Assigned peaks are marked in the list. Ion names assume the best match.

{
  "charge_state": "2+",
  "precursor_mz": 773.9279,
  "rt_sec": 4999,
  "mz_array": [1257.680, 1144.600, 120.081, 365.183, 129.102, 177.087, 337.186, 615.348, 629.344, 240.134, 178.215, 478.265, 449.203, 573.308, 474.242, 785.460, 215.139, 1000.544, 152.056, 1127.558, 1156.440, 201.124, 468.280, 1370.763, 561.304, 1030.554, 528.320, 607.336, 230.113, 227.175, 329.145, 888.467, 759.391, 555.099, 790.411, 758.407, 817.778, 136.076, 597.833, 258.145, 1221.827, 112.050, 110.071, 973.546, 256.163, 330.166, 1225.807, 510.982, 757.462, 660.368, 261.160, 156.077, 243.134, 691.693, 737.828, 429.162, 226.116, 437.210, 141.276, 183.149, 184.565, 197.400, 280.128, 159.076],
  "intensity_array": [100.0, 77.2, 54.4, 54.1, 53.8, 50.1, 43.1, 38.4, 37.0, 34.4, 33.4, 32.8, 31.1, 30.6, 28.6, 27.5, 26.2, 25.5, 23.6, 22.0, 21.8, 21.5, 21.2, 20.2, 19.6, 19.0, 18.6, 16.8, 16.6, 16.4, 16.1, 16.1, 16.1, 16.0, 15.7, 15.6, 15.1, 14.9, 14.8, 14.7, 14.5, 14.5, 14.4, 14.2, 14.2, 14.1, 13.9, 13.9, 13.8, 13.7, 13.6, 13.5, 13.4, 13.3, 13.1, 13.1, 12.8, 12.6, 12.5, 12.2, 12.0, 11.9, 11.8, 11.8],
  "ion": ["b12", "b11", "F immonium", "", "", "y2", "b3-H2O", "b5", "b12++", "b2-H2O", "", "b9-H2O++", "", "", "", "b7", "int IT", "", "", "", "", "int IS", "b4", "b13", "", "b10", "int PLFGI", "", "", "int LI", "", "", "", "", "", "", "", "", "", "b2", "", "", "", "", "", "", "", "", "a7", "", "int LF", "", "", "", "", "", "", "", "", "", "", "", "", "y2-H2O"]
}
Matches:
* KEPLFGISTGNLITG: 0.99
Modifications: none
Precursor error: +0.6 ppm
Backbone bonds with an ion: 8 of 14
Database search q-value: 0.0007
Precursor neutral mass: 1545.841 Da

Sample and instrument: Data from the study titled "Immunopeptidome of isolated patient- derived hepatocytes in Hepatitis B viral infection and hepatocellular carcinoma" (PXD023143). Sample species: Homo sapiens. Sample conditions: extract: HLA-I bound peptides (immunoprecipitation). The peptides were analyzed without enzymatic digestion. Instrument: Orbitrap Fusion Lumos, HCD.